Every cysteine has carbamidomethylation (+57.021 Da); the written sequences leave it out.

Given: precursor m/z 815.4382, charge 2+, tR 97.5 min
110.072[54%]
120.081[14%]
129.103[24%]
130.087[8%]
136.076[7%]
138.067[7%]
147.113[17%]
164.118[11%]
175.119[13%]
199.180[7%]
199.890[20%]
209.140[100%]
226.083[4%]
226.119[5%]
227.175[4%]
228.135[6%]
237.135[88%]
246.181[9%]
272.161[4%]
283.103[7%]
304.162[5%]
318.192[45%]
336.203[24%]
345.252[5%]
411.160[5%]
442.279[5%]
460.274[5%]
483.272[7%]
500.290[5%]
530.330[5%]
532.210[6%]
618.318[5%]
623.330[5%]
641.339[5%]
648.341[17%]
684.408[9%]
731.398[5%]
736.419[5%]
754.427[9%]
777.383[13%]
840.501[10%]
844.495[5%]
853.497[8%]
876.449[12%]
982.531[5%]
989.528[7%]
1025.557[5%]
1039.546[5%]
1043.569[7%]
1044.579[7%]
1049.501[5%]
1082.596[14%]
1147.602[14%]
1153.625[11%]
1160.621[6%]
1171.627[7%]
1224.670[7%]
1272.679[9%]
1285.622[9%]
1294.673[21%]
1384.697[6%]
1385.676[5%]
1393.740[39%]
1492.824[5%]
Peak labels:
m/z 147.113: y1 +K
m/z 246.181: y2 +V
m/z 345.252: y3 +V
m/z 460.274: y4 +D
m/z 648.341: y6 +GM
m/z 777.383: y7 +E
m/z 876.449: y8 +V
m/z 989.528: y9 +I
m/z 1147.602: y11 +GT
m/z 1294.673: y12 +F
m/z 1393.740: y13 +V
m/z 1492.824: y14 +V
m/z 237.135: b2 +HV
m/z 336.203: b3 +V
m/z 483.272: b4 +F
m/z 641.339: b6 +GT
m/z 754.427: b7 +I
m/z 853.497: b8 +V
m/z 982.531: b9 +E
m/z 1039.546: b10 +G
m/z 1285.622: b12 +MD
m/z 1384.697: b13 +V
m/z 129.103: y1-H2O
m/z 130.087: y1-NH3
m/z 318.192: b3-H2O
m/z 623.330: b6-H2O
m/z 736.419: b7-H2O
m/z 209.140: a2
m/z 272.161: int(GTI)
m/z 110.072: H immonium
m/z 120.081: F immonium
Best candidate: HVVFGTIVEGMDVVK, probability 99%
PTMs: none; Elemental formula: C74H120N18O21S; Precursor error: +1.4 ppm; Matched intensity: 71%; Bonds covered: 13 of 14; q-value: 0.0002; Residues whose order the peaks leave open: G5-T6

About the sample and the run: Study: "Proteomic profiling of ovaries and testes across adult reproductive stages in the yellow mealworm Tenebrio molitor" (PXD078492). The biological material was derived from Tenebrio molitor. Conditions of this sample: material: ovary; time: 1 days post-eclosion. Protein digestion was performed with trypsin. The measurements used Q Exactive HF as the mass spectrometer and HCD for fragmentation.